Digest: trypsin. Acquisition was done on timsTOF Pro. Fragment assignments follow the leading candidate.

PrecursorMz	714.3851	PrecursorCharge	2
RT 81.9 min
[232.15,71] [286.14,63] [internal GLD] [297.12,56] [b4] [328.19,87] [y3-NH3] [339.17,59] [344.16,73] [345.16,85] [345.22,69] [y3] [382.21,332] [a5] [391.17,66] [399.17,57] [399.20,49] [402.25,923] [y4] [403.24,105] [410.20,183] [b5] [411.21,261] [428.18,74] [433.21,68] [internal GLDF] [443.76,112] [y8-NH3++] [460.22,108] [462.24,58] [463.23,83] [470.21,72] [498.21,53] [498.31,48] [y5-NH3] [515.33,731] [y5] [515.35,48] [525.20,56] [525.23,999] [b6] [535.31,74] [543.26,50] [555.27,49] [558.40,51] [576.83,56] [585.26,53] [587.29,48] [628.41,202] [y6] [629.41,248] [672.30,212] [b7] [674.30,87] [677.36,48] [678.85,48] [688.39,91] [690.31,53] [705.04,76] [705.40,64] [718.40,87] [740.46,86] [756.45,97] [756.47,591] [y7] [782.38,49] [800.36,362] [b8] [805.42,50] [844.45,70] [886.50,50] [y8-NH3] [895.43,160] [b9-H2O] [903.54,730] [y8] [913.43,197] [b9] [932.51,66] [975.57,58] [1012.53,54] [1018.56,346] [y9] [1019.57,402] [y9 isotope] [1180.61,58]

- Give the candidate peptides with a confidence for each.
  (pyro)-QAGGLDFQLLGIGR 0.99

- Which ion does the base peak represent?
  The signal at m/z 525.23 corresponds to b6, namely the first 6 residues (QAGGLD), charge 1+.

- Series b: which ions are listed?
  b4, b5, b6, b7, b8 and b9.

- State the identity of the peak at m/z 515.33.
  The peak at m/z 515.33 is the ion y5, which here means the last 5 residues (LGIGR), charge 1+.

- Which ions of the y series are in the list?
  y3, y4, y5, y6, y7, y8 and y9.